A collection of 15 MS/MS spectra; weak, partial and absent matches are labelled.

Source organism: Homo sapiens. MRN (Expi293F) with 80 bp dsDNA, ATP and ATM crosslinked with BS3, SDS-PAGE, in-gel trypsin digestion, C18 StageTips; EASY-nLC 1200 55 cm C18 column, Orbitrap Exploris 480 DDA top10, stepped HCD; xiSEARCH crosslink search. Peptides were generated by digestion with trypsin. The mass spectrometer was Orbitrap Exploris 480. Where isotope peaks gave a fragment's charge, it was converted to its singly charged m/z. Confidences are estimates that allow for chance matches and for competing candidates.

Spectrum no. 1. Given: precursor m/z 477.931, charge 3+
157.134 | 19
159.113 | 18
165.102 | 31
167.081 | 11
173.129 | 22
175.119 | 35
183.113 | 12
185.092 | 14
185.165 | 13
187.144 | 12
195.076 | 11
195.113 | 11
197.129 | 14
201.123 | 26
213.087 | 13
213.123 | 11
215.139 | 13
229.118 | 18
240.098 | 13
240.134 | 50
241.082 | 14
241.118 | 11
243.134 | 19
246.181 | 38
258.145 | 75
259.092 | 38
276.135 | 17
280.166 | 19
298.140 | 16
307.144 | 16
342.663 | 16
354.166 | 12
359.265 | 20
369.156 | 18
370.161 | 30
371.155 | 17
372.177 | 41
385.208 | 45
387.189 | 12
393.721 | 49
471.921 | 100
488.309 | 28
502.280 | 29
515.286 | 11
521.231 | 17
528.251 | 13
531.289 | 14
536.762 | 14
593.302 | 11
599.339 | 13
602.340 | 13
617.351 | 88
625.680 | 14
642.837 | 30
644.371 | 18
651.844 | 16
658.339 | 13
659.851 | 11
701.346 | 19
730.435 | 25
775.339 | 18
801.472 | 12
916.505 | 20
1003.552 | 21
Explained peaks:
* 175.119 = y1
* 201.123 = a2
* 229.118 = b2
* 502.280 = y8++
* 515.286 = SK[+57.0215]IE internal
* 531.289 = y4
* 602.340 = y10++
* 644.371 = y5
* 659.851 = y11++
* 1003.552 = y8
Proposed peptide: LDTVSSK[+57.0215]IELNR (75%)

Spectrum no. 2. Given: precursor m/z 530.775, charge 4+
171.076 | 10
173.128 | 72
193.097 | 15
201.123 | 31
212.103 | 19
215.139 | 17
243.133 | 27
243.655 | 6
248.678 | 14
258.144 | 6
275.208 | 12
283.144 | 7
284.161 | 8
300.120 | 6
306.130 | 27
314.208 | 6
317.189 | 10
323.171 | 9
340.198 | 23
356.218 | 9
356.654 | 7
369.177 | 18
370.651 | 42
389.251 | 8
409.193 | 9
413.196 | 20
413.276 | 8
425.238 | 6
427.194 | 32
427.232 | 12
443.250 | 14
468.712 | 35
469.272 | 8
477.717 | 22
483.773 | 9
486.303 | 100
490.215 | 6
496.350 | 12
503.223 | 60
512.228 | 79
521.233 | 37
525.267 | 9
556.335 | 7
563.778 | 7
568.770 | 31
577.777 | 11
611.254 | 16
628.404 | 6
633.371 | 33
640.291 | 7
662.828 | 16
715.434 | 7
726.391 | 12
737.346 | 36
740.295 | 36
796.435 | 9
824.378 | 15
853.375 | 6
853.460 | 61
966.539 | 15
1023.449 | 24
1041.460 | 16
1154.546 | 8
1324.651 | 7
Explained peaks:
* 173.128 = SL-CO internal
* 201.123 = SL internal
* 212.103 = PN internal
* 215.139 = LT internal
* 243.133 = EL internal
* 243.655 = y4++
* 275.208 = y2
* 306.130 = b5++
* 314.208 = SLL internal
* 317.189 = y5++
* 340.198 = PNK internal
* 370.651 = b6++
* 389.251 = y3
* 409.193 = b3
* 427.194 = b7++
* 427.232 = y7++
* 468.712 = b8-H2O++
* 469.272 = y4-NH3
* 477.717 = b8++
* 483.773 = y8++
* 486.303 = y4
* 512.228 = b9-H2O++
* 521.233 = b9++
* 568.770 = b10-H2O++
* 577.777 = b10++
* 611.254 = b5
* 633.371 = y5
* 662.828 = b12++
* 740.295 = b6
* 796.435 = y6
* 853.375 = b7
* 853.460 = y7
* 966.539 = y8
* 1023.449 = b9-H2O
* 1041.460 = b9
* 1154.546 = b10
* 1324.651 = b12
Proposed peptide: [+27.9949]-SRHSDELTSLLGYFPNKK (75%); or S[+27.9949]RHSDELTSLLGYFPNKK (10%)
The site of the modification is ambiguous.

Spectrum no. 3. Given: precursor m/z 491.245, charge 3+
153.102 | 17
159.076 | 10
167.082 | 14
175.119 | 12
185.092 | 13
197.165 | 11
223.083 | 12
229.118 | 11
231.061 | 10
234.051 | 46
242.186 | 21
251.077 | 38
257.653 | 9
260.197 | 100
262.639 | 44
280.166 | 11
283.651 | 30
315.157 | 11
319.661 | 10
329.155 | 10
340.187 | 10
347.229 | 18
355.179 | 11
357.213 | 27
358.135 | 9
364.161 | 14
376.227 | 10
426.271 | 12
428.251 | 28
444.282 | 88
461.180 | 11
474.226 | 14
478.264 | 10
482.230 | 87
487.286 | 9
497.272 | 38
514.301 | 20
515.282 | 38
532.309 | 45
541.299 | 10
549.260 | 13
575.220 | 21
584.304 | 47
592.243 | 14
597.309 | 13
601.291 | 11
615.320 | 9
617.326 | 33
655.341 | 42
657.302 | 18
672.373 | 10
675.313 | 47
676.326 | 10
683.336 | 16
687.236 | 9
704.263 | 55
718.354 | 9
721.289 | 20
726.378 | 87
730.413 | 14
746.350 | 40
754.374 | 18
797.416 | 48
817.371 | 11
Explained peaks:
* 159.076 = AS internal
* 167.082 = PS-H2O internal
* 185.092 = PS internal
* 229.118 = LD internal
* 242.186 = b2
* 260.197 = y2
* 262.639 = y5-NH3++
* 319.661 = y6-NH3++
* 329.155 = b6-H2O++
* 340.187 = b3-NH3
* 347.229 = y3
* 355.179 = y7-NH3++
* 357.213 = b3
* 426.271 = y4-H2O
* 428.251 = b4
* 444.282 = y4
* 487.286 = a5
* 497.272 = b5-H2O
* 515.282 = b5
* 541.299 = y5
* 549.260 = y11-H2O++
* 655.341 = y6
* 657.302 = b6-H2O
* 675.313 = b6
* 718.354 = a7
* 726.378 = y7
* 746.350 = b7
* 797.416 = y8
Proposed peptide: KLDASC[+57.0215]AANN[-17.0265]PSLK (40%); or KLDASC[+57.0215]AAN[-17.0265]NPSLK (35%)
The site of the modification is ambiguous.

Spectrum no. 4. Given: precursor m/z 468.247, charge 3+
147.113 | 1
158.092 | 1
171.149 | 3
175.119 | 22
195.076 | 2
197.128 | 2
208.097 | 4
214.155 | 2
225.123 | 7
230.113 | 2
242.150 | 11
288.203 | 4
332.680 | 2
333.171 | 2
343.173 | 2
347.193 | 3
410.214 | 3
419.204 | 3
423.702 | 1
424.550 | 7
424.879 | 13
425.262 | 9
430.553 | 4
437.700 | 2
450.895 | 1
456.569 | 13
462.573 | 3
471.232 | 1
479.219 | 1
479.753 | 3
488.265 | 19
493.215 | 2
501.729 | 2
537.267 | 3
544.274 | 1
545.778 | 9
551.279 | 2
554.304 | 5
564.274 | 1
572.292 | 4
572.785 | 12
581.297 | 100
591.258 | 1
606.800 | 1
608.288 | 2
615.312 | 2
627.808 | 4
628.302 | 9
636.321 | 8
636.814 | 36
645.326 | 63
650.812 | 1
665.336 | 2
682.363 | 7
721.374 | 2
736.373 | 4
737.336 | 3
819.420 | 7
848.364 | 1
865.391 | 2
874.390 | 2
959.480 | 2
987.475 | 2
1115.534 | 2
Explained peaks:
* 158.092 = y1-NH3
* 175.119 = y1
* 214.155 = a2
* 225.123 = b2-NH3
* 242.150 = b2
* 288.203 = y2
* 332.680 = y5-H2O++
* 333.171 = y5-NH3++
* 343.173 = ADR internal
* 410.214 = y6++
* 425.262 = y3
* 430.553 = y10+++
* 462.573 = p-NH3+++
* 471.232 = QADR internal
* 479.753 = y7-NH3++
* 488.265 = y7++
* 545.778 = y8++
* 554.304 = y4
* 572.292 = y9-H2O++
* 572.785 = y9-NH3++
* 581.297 = y9++
* 636.321 = y10-H2O++
* 636.814 = y10-NH3++
* 645.326 = y10++
* 665.336 = y5-NH3
* 682.363 = y5
* 721.374 = b6
* 819.420 = y6
* 1115.534 = b9
Proposed peptide: LQADRHQEHIR (99%)
Mods: none
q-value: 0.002
Termini: one end was not made by the enzyme

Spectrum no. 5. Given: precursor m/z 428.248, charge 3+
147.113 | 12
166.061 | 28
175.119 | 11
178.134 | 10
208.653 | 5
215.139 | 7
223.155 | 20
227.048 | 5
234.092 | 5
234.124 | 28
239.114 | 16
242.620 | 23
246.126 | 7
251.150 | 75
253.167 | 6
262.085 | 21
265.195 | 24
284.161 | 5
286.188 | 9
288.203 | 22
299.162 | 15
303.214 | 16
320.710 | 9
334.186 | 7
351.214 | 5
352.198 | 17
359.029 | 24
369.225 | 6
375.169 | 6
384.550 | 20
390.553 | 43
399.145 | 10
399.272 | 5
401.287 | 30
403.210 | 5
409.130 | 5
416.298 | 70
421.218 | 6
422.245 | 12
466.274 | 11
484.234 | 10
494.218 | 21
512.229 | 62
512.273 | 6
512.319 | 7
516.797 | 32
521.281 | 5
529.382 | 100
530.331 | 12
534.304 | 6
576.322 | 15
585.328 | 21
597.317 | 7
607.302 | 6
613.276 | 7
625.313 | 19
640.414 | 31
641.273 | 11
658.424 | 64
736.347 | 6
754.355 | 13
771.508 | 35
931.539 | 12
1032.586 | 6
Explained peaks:
* 147.113 = y1
* 208.653 = y3++
* 223.155 = a2
* 234.092 = TC[+57.0215]-CO internal
* 239.114 = HT internal
* 251.150 = b2
* 262.085 = TC[+57.0215] internal
* 265.195 = y4++
* 286.188 = y2-NH3
* 303.214 = y2
* 320.710 = y5-H2O++
* 334.186 = b3-H2O
* 352.198 = b3
* 375.169 = TC[+57.0215]L internal
* 390.553 = y9+++
* 399.145 = HTC[+57.0215] internal
* 399.272 = y3-NH3
* 416.298 = y3
* 422.245 = p-H2O+++
* 466.274 = y7++
* 484.234 = a4
* 494.218 = b4-H2O
* 512.229 = b4
* 512.319 = ELLR internal
* 516.797 = y8++
* 529.382 = y4
* 576.322 = y9-H2O++
* 585.328 = y9++
* 597.317 = a5
* 607.302 = b5-H2O
* 625.313 = b5
* 640.414 = y5-H2O
* 658.424 = y5
* 736.347 = b6-H2O
* 754.355 = b6
* 771.508 = y6
* 931.539 = y7
* 1032.586 = y8
Proposed peptide: LHTC[+57.0215]LELLRK (99%)
Mods: carbamidomethylation on C4
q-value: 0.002
Termini: one end was not made by the enzyme

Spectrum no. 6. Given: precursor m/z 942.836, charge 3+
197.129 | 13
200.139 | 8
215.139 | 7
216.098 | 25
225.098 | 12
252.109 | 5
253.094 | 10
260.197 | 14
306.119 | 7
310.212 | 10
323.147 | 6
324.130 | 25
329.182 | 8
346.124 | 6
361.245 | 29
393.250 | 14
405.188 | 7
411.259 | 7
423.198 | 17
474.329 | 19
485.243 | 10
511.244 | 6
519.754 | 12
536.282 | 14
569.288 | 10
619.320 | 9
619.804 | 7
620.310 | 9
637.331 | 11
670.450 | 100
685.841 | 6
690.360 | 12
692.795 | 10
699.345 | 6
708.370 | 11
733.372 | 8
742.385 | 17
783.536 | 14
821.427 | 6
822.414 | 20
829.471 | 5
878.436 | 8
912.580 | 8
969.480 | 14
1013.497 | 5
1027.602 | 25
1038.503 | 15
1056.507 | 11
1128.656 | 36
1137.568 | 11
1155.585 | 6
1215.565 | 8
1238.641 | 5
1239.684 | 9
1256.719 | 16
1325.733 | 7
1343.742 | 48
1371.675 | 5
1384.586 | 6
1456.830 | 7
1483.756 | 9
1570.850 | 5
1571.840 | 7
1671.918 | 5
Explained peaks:
* 197.129 = PV internal
* 215.139 = LT internal
* 216.098 = TN internal
* 225.098 = a2
* 253.094 = b2
* 260.197 = y2
* 306.119 = b3-H2O
* 310.212 = IPV internal
* 324.130 = b3
* 329.182 = TNL internal
* 346.124 = TDE internal
* 361.245 = y3
* 405.188 = b4-H2O
* 411.259 = PVLT internal
* 423.198 = b4
* 474.329 = y4
* 485.243 = b9++
* 519.754 = b10-H2O++
* 536.282 = b5
* 569.288 = b11-H2O++
* 619.320 = b6-H2O
* 619.804 = b12-H2O++
* 620.310 = b6-NH3
* 637.331 = b6
* 670.450 = y6
* 685.841 = b13++
* 690.360 = b7-H2O
* 708.370 = b7
* 733.372 = b14-H2O++
* 742.385 = b14++
* 783.536 = y7
* 822.414 = b8
* 912.580 = y8
* 969.480 = b9
* 1027.602 = y9
* 1038.503 = b10-H2O
* 1056.507 = b10
* 1128.656 = y10
* 1137.568 = b11-H2O
* 1155.585 = b11
* 1239.684 = y11-NH3
* 1256.719 = y11
* 1325.733 = y12-H2O
* 1343.742 = y12
* 1456.830 = y13
* 1483.756 = b14
* 1570.850 = y14
* 1571.840 = y14 M+1
* 1671.918 = y15
Proposed peptide: N[+0.9840]HAVLTANFSVTNLSQTDEIPVLTLK (95%)
Mods: deamidation on N1
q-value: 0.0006

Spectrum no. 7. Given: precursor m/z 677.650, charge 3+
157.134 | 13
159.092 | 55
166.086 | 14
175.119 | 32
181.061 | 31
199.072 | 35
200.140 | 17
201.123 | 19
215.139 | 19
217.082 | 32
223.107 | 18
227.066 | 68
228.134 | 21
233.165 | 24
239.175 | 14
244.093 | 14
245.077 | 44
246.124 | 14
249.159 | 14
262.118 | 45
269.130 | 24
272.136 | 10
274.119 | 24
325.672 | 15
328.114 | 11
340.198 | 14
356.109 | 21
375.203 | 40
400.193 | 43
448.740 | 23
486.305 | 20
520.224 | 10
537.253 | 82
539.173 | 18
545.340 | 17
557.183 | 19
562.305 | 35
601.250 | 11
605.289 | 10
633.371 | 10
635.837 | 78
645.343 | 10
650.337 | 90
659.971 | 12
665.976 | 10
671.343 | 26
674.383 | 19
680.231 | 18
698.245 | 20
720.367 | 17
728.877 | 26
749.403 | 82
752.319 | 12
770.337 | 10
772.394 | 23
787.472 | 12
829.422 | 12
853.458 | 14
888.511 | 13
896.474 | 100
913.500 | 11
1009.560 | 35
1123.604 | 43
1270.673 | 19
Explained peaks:
* 159.092 = imm W
* 175.119 = y1
* 200.140 = NL-CO internal
* 217.082 = a2
* 227.066 = b2-H2O
* 228.134 = NL internal
* 244.093 = EN internal
* 245.077 = b2
* 246.124 = SW-CO internal
* 262.118 = FN internal
* 269.130 = y4++
* 272.136 = y2
* 274.119 = SW internal
* 325.672 = y5++
* 356.109 = b3-H2O
* 375.203 = y6++
* 400.193 = y3
* 448.740 = y7++
* 520.224 = y4-NH3
* 537.253 = y4
* 557.183 = b5-H2O
* 562.305 = y9++
* 635.837 = y10++
* 650.337 = y5
* 720.367 = y11-NH3++
* 728.877 = y11++
* 749.403 = y6
* 772.394 = y12++
* 829.422 = y13++
* 896.474 = y7
* 1009.560 = y8
* 1123.604 = y9
* 1270.673 = y10
Proposed peptide: EDENSWFNLFVIHQN[-17.0265]R (60%); or EDENSWFNLFVIHQ[-17.0265]NR (10%)
The site of the modification is ambiguous.

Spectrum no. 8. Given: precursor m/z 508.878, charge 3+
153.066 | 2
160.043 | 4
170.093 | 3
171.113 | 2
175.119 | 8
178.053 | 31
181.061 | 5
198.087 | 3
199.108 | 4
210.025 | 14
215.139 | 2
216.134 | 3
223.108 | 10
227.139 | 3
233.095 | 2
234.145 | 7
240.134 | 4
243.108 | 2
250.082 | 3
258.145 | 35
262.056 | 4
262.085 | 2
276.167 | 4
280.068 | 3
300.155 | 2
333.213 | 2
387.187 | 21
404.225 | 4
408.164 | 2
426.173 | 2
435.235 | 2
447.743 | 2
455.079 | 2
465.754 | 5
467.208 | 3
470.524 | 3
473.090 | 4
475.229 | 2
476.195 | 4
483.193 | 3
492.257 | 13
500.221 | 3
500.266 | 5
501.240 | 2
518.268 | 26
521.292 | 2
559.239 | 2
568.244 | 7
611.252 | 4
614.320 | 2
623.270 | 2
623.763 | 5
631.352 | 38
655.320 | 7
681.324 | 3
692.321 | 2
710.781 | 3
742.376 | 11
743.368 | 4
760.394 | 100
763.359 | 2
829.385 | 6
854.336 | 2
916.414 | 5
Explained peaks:
* 198.087 = b2-CH4SO
* 216.134 = y2-H2O
* 234.145 = y2
* 262.085 = b2
* 333.213 = y3
* 467.208 = y8++
* 521.292 = y5
* 559.239 = y9-H2O++
* 568.244 = y9++
* 623.270 = y10-H2O++
* 623.763 = y10-NH3++
* 681.324 = y6
Proposed peptide: NM[+15.9949]QW[+15.9949]DHC[+57.0215]TSVSK (40%)

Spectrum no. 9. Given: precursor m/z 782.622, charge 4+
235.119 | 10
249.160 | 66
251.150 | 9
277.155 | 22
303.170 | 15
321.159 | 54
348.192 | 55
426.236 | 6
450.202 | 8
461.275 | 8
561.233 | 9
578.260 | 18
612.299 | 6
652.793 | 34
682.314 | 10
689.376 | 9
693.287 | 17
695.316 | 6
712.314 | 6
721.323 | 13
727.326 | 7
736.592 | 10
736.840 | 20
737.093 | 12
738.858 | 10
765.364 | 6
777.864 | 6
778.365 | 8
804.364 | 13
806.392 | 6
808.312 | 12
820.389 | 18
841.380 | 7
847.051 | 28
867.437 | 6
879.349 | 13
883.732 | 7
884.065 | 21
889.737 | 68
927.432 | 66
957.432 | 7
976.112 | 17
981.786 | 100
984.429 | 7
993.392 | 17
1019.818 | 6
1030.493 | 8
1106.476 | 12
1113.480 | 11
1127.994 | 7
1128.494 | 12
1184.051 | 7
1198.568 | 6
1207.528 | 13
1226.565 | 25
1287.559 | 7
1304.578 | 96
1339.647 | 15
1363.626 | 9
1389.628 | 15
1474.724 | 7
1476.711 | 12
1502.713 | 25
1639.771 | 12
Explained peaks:
* 235.119 = HP internal
* 249.160 = LY-CO internal
* 251.150 = LH internal
* 277.155 = LY internal
* 321.159 = y2
* 348.192 = b3
* 426.236 = PTLN internal
* 450.202 = y3
* 461.275 = b4
* 561.233 = y4-NH3
* 578.260 = y4
* 612.299 = PTLNAD internal
* 652.793 = y11++
* 693.287 = y5
* 712.314 = y12-H2O++
* 721.323 = y12++
* 736.592 = y24++++
* 736.840 = y24++++ M+1
* 737.093 = y24++++ M+2
* 777.864 = y13++
* 778.365 = p-NH3++++
* 804.364 = y20+++
* 808.312 = y6
* 847.051 = y21+++
* 879.349 = y7
* 889.737 = y22+++
* 927.432 = y23+++
* 957.432 = y16++
* 981.786 = y24+++
* 993.392 = y8
* 1106.476 = y9
* 1127.994 = y19++
* 1128.494 = y19++ M+1
* 1207.528 = y10
* 1287.559 = y11-NH3
* 1304.578 = y11
* 1339.647 = b23++
Proposed peptide: ALYLQQRPEDETELHPTLNADDQEC[+71.0371]K (75%)

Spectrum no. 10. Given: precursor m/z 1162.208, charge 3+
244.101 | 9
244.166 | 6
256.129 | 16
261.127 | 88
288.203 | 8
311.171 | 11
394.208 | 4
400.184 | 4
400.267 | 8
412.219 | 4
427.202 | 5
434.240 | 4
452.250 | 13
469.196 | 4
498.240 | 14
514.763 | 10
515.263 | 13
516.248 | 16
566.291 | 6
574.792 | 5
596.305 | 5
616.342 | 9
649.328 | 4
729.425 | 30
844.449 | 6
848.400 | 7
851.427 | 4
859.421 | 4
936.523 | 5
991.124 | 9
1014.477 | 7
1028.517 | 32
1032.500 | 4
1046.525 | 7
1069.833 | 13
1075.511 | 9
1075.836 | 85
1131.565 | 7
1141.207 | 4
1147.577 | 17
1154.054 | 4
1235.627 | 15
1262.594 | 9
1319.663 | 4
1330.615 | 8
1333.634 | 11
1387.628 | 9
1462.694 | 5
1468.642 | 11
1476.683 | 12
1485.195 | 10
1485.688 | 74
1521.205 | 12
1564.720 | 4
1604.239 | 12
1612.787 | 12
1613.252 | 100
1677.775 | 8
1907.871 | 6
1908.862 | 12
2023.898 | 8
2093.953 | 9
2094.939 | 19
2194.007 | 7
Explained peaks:
* 244.166 = y2
* 256.129 = PSA internal
* 261.127 = b2
* 311.171 = PVN internal
* 400.267 = y3
* 412.219 = PVNT internal
* 427.202 = b4-H2O
* 452.250 = b5-CH4SO
* 498.240 = b5-H2O
* 514.763 = y8-H2O++
* 515.263 = y8-H2O++ M+1
* 516.248 = b5
* 566.291 = PSAPVN internal
* 616.342 = y5
* 729.425 = y6
* 844.449 = y7
* 1028.517 = b10
* 1046.525 = y8
* 1147.577 = y9
* 1262.594 = y10
* 1333.634 = y11
* 1476.683 = y26-NH3++
* 1485.195 = y26++
* 1604.239 = y29-NH3++
* 1677.775 = y14
* 1907.871 = y16
* 1908.862 = y16 M+1
* 2023.898 = b19
* 2093.953 = y18
* 2094.939 = y18 M+1
Proposed peptide: LM[+15.9949]PSAPVNTTTYVADTESEQADTW[+15.9949]DLSERPK (75%)

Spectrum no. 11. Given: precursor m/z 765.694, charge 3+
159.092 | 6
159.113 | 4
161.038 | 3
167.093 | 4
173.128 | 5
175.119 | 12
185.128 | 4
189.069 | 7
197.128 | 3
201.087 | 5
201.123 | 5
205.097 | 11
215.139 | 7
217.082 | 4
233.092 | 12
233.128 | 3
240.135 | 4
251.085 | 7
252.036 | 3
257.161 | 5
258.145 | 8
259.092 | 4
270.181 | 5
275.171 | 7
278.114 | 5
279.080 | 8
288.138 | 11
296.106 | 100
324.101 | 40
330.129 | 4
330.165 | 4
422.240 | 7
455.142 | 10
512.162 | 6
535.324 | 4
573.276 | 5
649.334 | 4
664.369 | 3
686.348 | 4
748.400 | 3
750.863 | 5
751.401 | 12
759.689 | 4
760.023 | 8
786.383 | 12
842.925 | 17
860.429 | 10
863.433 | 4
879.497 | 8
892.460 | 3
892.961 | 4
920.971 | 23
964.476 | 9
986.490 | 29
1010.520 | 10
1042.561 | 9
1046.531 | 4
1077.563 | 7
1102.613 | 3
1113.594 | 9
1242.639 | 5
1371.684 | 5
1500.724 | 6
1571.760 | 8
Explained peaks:
* 185.128 = IA internal
* 189.069 = MG internal
* 201.087 = AE internal
* 217.082 = SE internal
* 257.161 = y2-H2O
* 258.145 = y2-NH3
* 259.092 = EE internal
* 270.181 = GVI internal
* 275.171 = y2
* 288.138 = MGV internal
* 296.106 = a2
* 324.101 = b2
* 330.129 = AEE internal
* 330.165 = SEL internal
* 422.240 = y3
* 455.142 = b3
* 512.162 = b4
* 535.324 = y4
* 664.369 = y5
* 686.348 = y11++
* 750.863 = y12++
* 751.401 = y6
* 759.689 = p-H2O+++
* 760.023 = p-NH3+++
* 786.383 = y13++
* 842.925 = y14++
* 879.497 = y7
* 892.460 = y15++
* 892.961 = y15++ M+1
* 920.971 = y16++
* 986.490 = y17++
* 1042.561 = y8
* 1113.594 = y9
* 1242.639 = y10
* 1371.684 = y11
* 1500.724 = y12
* 1571.760 = y13
Proposed peptide: C[+57.0215]YMGVIAEEEAYKSELFQK (99%)
Mods: carbamidomethylation on C1
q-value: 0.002
Termini: one end was not made by the enzyme

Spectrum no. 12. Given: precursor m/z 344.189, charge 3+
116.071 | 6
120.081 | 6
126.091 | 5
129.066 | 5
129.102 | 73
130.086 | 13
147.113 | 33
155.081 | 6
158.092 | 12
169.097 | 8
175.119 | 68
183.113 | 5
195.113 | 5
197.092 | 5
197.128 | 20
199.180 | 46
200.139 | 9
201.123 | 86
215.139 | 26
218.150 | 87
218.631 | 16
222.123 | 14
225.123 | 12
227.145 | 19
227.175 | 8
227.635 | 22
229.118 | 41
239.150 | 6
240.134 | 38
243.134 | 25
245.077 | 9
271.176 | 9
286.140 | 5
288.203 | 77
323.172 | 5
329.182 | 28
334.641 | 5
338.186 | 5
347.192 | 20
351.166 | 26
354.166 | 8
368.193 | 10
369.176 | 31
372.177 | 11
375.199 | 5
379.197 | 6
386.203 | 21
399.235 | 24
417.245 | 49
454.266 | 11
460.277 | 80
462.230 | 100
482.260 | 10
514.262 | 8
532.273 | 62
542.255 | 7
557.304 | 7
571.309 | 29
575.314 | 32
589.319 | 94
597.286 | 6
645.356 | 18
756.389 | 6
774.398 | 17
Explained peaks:
* 120.081 = b2-H2O++
* 158.092 = y1-NH3
* 175.119 = y1
* 239.150 = b2-H2O
* 240.134 = b2-NH3
* 271.176 = y2-NH3
* 288.203 = y2
* 338.186 = p-H2O+++
* 368.193 = b3-H2O
* 369.176 = b3-NH3
* 386.203 = b3
* 399.235 = y3-H2O
* 417.245 = y3
* 482.260 = b4-NH3
* 514.262 = y4-H2O
* 532.273 = y4
* 597.286 = b5-NH3
* 645.356 = y5
* 756.389 = y6-H2O
* 774.398 = y6
Proposed peptide: QKQ[+0.9840]IDEIR (99%)
Mods: deamidation on Q3
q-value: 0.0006

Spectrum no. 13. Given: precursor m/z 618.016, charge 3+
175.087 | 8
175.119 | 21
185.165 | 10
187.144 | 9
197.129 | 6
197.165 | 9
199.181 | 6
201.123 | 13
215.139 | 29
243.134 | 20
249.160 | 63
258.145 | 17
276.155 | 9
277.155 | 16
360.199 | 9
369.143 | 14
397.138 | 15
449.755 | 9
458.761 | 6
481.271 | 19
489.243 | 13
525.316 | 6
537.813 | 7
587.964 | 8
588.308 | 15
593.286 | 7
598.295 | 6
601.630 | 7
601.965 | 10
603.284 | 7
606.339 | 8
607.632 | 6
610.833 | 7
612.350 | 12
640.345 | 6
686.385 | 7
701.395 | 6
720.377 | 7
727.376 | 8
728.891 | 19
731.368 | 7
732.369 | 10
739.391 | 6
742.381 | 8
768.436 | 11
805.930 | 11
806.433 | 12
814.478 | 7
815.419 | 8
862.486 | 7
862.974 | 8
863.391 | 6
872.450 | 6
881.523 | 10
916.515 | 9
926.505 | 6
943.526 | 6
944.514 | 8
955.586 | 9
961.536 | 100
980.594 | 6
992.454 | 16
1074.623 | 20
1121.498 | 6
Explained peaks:
* 258.145 = y2-NH3
* 525.316 = y4
* 612.350 = p-NH3+++
* 640.345 = y5
* 768.436 = y6
* 805.930 = y13++
* 806.433 = y13++ M+1
* 862.486 = y14++
* 872.450 = b7
* 881.523 = y7
* 980.594 = y8
Proposed peptide: KIELGW[+15.9949]EVIKDHLQK (35%)

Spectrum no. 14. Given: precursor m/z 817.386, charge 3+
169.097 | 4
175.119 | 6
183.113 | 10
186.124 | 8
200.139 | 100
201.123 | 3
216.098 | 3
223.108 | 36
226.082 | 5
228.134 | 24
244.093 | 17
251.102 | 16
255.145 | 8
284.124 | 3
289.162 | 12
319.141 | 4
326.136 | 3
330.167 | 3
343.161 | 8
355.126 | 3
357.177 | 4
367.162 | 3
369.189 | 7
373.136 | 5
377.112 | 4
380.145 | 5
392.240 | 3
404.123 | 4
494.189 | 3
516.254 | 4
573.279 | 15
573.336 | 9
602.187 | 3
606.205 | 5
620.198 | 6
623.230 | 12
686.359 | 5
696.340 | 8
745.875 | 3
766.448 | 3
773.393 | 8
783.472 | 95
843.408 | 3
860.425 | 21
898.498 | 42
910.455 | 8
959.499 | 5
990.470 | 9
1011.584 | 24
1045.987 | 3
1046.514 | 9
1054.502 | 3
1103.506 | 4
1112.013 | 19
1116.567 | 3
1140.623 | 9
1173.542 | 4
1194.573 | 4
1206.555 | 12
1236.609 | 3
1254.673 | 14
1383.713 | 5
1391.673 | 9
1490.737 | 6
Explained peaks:
* 183.113 = SL-H2O internal
* 200.139 = a2
* 201.123 = SL internal
* 216.098 = DQ-CO internal
* 228.134 = b2
* 244.093 = DQ internal
* 255.145 = y2
* 319.141 = GFN internal
* 326.136 = b3-NH3
* 330.167 = SEI internal
* 343.161 = b3
* 357.177 = IDQ internal
* 369.189 = y3
* 377.112 = C[+57.0215]SE internal
* 404.123 = DQC[+57.0215] internal
* 516.254 = y4
* 573.279 = y5
* 686.359 = y6
* 696.340 = y12++
* 745.875 = y13++
* 773.393 = y7
* 843.408 = y8-NH3
* 860.425 = y8
* 910.455 = y16++
* 959.499 = y9
* 990.470 = y17++
* 1045.987 = y18-NH3++
* 1054.502 = y18++
* 1103.506 = y19-NH3++
* 1112.013 = y19++
* 1206.555 = y11
* 1391.673 = y12
* 1490.737 = y13
Proposed peptide: NIDQC[+57.0215]SEIVK[+57.0215]C[+57.0215]SVSSLGFNVH (90%)
Mods: carbamidomethylation on C5, carbamidomethylation on K10 and carbamidomethylation on C11
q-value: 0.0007

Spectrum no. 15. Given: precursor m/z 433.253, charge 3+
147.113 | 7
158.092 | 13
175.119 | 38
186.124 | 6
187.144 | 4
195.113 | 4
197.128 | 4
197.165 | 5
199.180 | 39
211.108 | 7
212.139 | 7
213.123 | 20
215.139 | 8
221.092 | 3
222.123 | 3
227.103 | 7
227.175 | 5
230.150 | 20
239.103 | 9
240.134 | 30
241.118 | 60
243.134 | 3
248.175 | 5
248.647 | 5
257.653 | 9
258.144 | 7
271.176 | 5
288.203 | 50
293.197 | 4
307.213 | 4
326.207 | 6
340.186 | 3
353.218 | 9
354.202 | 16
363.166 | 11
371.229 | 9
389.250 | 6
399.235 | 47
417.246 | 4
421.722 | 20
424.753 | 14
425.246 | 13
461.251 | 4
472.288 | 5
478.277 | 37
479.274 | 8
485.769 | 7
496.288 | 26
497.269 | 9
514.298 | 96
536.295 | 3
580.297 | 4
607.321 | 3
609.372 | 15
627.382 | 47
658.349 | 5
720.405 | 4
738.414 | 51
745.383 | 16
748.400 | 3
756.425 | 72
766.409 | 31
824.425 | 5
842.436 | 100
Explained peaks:
* 158.092 = y1-NH3
* 175.119 = y1
* 186.124 = y3-H2O++
* 199.180 = a2
* 227.175 = b2
* 271.176 = y2-NH3
* 288.203 = y2
* 389.250 = y3
* 421.722 = y8++
* 472.288 = y4
* 485.769 = y9++
* 497.269 = b10-NH3++
* 536.295 = y10++
* 658.349 = y6
* 745.383 = y7
* 824.425 = y8-H2O
* 842.436 = y8
Proposed peptide: LITKPSEGT[-18.0106]TLR (55%); or LITKPSE[-18.0106]GTTLR (15%); or LITKPS[-18.0106]EGTTLR (10%); or LITKPSEGTT[-18.0106]LR (5%)
The site of the modification is ambiguous.